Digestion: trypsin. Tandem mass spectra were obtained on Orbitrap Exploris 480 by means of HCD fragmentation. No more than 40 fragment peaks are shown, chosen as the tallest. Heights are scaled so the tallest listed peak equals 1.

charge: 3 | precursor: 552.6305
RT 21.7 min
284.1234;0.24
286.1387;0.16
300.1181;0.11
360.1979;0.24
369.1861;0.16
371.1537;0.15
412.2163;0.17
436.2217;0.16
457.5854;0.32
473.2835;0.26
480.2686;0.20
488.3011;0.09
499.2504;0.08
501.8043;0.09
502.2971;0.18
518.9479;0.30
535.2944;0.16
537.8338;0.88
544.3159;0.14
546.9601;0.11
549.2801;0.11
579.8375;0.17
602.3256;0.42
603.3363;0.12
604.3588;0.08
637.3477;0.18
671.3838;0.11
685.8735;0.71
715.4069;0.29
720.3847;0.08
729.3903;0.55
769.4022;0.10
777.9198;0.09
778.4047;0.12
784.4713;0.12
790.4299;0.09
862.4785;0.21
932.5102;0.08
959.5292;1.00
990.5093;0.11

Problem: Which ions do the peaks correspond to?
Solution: 959.5292 = y8, 685.8735 = y12²⁺, 729.3903 = y13²⁺, 602.3256 = y5, 457.5854 = y12³⁺, 518.9479 = y14³⁺, 715.4069 = y6, 473.2835 = y4, 284.1234 = internal PDA, 360.1979 = y3, 862.4785 = y7, 480.2686 = y8²⁺, 637.3477 = y11²⁺, 579.8375 = y10²⁺, 412.2163 = internal PDAK, 286.1387 = b3, 371.1537 = internal SPDA, 544.3159 = y9²⁺, 300.1181 = internal SPD, 769.4022 = y14-NH3²⁺, 777.9198 = y14²⁺, 720.3847 = y13-H2O²⁺

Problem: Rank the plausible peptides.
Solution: TPSPDAKPFIEIGQR, probability 99%